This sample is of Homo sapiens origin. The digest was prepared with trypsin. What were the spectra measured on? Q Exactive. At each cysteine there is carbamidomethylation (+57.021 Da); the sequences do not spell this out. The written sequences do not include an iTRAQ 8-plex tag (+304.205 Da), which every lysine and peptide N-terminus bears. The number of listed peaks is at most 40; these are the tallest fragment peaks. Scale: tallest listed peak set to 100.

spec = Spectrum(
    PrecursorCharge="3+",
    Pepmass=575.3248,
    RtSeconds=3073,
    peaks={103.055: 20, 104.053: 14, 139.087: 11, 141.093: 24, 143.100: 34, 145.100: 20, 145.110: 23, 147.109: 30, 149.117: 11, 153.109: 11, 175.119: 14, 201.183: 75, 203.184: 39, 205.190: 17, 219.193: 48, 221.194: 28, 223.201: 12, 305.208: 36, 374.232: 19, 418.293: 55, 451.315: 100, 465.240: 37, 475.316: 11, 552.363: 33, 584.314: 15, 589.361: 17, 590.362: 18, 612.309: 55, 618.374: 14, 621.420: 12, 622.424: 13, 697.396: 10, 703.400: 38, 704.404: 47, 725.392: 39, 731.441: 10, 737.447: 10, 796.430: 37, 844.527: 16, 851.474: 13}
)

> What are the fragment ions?
451.315 → y1 +K
552.363 → y2 +T
465.240 → b1 +C
612.309 → b2 +F
725.392 → b3 +L
796.430 → b4 +A
584.314 → a2
697.396 → a3
305.208 → whole tag

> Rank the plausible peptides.
CFLAFTQTK [0.99]